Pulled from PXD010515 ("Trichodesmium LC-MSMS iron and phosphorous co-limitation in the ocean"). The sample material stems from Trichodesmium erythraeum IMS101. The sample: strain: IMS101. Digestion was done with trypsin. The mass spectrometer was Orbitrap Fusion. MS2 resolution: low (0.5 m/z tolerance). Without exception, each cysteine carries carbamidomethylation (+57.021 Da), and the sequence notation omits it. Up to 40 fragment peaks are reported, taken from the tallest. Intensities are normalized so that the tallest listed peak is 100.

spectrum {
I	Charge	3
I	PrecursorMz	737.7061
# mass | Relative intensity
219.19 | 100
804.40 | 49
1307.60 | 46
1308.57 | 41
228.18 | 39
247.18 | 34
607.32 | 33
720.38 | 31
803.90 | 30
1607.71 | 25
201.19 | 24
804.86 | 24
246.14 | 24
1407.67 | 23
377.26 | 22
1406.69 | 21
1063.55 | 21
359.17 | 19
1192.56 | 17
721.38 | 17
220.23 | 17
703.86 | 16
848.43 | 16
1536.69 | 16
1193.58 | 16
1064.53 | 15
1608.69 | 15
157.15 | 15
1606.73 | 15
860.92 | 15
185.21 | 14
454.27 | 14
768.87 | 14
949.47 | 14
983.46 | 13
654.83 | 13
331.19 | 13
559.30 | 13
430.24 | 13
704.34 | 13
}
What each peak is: [(377.26, "y3"), (607.32, "y5"), (720.38, "y6"), (848.43, "y7"), (949.47, "y8"), (1063.55, "y9"), (1192.56, "y10"), (1307.60, "y11"), (1406.69, "y12"), (703.86, "y12(2+)"), (768.87, "y13(2+)"), (1606.73, "y14"), (803.90, "y14(2+)"), (860.92, "y15(2+)"), (983.46, "y18(2+)"), (247.18, "b2"), (359.17, "y3-18"), (219.19, "a2"), (721.38, "y6 M+1"), (1064.53, "y9 M+1"), (1193.58, "y10 M+1"), (1308.57, "y11 M+1"), (1407.67, "y12 M+1")]
Candidate: VFSSAIAEVDENTKLTETEK
Probability correct: 99%
Elemental formula: C95H155N23O37 | Matched intensity: 63% | Bonds covered: 13 of 19 | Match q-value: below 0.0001 | Residues whose order the peaks leave open: V1-F2, S3-A5, T16-E17, T18-K20